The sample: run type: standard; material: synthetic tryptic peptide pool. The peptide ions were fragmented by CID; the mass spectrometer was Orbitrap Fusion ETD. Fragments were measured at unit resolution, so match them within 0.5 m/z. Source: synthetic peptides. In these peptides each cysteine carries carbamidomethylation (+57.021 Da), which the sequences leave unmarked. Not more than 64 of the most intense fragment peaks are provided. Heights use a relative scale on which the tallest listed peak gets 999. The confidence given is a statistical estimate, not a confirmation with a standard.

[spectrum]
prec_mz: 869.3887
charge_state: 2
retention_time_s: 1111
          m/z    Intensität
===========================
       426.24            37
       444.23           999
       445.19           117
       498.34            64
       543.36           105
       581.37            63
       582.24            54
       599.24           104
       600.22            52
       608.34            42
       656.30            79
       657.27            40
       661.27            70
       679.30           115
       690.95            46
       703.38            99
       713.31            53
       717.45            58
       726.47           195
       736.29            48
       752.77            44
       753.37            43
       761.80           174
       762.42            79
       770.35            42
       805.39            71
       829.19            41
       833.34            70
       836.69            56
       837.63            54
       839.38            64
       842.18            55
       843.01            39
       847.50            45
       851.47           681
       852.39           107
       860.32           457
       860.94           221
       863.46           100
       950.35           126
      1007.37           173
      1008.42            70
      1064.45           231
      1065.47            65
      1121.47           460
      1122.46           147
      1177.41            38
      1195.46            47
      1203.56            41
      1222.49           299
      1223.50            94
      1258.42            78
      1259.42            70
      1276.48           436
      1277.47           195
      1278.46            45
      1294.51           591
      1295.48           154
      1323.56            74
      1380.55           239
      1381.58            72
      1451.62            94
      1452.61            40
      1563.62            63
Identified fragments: 444.23 = y4 | 543.36 = y5 +V | 703.38 = y6 +C | 863.46 = y7 +C | 950.35 = y8 +S | 1007.37 = y9 +G | 1064.45 = y10 +G | 1121.47 = y11 +G | 1222.49 = y12 +T | 1323.56 = y13 +T | 1380.55 = y14 +G | 690.95 = y14++ | 1451.62 = y15 +A | 726.47 = y15++ | 761.80 = y16++ +A | 1195.46 = b13 | 1294.51 = b14 +V | 1563.62 = b17 +PTA | 426.24 = y4-H2O | 498.34 = b6-H2O | 599.24 = b7-H2O | 656.30 = b8-H2O | 713.31 = b9-H2O | 770.35 = b10-H2O | 1177.41 = b13-H2O | 1276.48 = b14-H2O | 860.32 = parent-H2O++ | 445.19 = y4 13C | 1008.42 = y9 13C | 1065.47 = y10 13C | 1122.46 = y11 13C | 1223.50 = y12 13C | 1295.48 = b14 13C | 1381.58 = y14 13C | 1452.61 = y15 13C
Rank 1: NTAAGTTGGGSCCVPTAR (prob. 99%)
Modified residues: only the fixed ones | Error: +3.4 ppm | Intensity explained: 70% | Bond coverage: 14 of 17 | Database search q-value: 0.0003 | Neutral mass: 1736.763 Da | Order not fixed by the main ion series: N1-T2, P15-A17